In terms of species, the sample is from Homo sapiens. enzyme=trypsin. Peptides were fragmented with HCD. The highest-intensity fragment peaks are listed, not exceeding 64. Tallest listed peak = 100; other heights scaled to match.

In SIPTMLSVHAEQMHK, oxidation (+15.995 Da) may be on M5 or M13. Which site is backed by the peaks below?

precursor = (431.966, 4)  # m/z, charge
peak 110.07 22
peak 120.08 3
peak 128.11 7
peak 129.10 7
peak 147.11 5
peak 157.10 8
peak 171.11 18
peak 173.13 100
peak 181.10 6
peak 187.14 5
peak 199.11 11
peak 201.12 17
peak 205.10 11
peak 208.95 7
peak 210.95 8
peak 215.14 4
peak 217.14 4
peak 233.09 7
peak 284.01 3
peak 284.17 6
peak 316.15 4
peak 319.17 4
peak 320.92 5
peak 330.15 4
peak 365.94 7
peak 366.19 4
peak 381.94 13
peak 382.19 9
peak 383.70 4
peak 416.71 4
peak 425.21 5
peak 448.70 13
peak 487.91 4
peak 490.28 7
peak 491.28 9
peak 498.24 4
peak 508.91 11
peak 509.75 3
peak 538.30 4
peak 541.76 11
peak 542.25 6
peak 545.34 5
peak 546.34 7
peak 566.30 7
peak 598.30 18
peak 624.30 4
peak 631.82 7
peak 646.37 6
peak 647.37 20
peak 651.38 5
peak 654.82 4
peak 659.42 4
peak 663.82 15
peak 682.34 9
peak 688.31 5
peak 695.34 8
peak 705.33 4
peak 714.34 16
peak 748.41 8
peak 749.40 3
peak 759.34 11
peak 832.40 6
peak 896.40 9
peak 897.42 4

Localization to M13 is in line with y7^2 at 448.70, y10^2 at 598.30 and y6 at 759.34; localization to M5 is not. The peptide is SIPTMLSVHAEQM[Oxidation]HK, with the modification on M13.

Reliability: 99%
Peak annotations:
110.07: imm(H)
129.10: y1-H2O
147.11: y1
171.11: internal PT-CO
173.13: a2
181.10: internal PT-H2O
199.11: internal PT
201.12: b2
205.10: internal TM-CO
233.09: internal TM
284.17: y2
330.15: internal PTM
381.94: y13^4
382.19: y13^4 iso1
416.71: y7-CH4SO^2
448.70: y7^2
498.24: y8^2
508.91: y13^3
509.75: y9-CH4SO^2
541.76: y9^2
566.30: y10-CH4SO^2
598.30: y10^2
624.30: y5-CH4SO
631.82: y11-CH4SO^2
654.82: y11-H2O^2
663.82: y11^2
682.34: y12-CH4SO^2
688.31: y5
695.34: y6-CH4SO
705.33: y12-H2O^2
714.34: y12^2
759.34: y6
832.40: y7-CH4SO
896.40: y7